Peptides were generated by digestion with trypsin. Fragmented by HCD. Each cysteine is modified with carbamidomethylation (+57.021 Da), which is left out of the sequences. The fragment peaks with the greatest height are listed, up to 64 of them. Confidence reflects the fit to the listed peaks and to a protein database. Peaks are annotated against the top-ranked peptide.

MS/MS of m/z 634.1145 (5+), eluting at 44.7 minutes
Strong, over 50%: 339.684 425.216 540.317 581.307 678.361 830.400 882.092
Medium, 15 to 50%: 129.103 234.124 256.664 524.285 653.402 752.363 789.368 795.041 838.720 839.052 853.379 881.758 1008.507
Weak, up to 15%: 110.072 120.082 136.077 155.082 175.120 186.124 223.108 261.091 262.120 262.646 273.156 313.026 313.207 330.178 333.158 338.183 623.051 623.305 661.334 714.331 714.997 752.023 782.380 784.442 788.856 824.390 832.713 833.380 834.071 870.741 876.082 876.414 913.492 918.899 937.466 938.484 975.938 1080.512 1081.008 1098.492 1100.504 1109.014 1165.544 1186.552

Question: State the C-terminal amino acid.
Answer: R, arginine.

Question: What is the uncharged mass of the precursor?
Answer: Mass (neutral) 3165.536 Da, computed as (m/z − 1.00728) × 5.

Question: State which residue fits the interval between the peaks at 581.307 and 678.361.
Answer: Spacing 97.054 -> proline (P), residue mass 97.053.

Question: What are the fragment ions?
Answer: 175.12 = y1; 338.18 = y2; 425.22 = y3; 524.29 = y4; 262.65 = y4++; 581.31 = y5; 678.36 = y6; 339.68 = y6++; 1098.49 = y10; 714.33 = y18+++; 752.02 = y19+++; 795.04 = y20+++; 838.72 = y21+++; 876.41 = y22+++; 273.16 = b3; 330.18 = b4; 540.32 = b6; 653.40 = b7; 784.44 = b8; 913.49 = b9; 830.40 = b22+++; 881.76 = b24+++; 661.33 = y6-NH3; 155.08 = internal GP; 186.12 = internal GK; 261.09 = internal ME; 110.07 = imm(H); 136.08 = imm(Y); 752.36 = y19+++ isotope; 839.05 = y21+++ isotope; 882.09 = b24+++ isotope

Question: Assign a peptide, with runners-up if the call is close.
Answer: SGKGPILMELQTYRYHGHSMSDPGVSYR
Confidence: 0.99
Other candidates: none close

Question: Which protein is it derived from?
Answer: Pyruvate dehydrogenase E1 component subunit alpha, somatic form, mitochondrial (PDHA1, P08559), residues 275 to 302; number of other genes with the same peptide: 1.

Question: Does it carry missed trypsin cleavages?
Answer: The peptide has 2, after K3 and R14.

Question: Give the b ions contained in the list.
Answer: b3, b4, b6, b7, b8, b9, b22 and b24.